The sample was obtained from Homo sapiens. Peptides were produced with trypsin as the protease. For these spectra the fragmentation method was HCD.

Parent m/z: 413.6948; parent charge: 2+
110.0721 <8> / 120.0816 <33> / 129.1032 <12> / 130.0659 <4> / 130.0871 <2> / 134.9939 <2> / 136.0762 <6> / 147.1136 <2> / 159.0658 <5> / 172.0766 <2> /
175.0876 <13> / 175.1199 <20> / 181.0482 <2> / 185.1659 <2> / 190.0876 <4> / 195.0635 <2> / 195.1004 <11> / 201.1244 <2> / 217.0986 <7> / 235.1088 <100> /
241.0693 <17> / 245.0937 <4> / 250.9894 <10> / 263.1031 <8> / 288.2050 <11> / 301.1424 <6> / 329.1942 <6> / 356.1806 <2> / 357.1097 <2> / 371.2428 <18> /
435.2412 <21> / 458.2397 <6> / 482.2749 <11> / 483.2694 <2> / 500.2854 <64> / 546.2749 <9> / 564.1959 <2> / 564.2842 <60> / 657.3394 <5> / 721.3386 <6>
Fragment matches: 175.1199 = y1, 288.2050 = y2, 435.2412 = y3, 564.2842 = y4, 356.1806 = y5++, 263.1031 = b2, 371.2428 = y3-CH4SO, 500.2854 = y4-CH4SO, 546.2749 = y4-H2O, 245.0937 = b2-H2O, 235.1088 = a2, 120.0816 = imm(F)
First choice: DFEM[Oxidation]IR [0.99]
Intensity explained: 68%
Cleavages seen: 5 of 5
Protein: Mitochondrial intermediate peptidase (MIPEP, Q99797)
Precursor neutral mass: 825.375 Da
Residues whose order the peaks leave open: none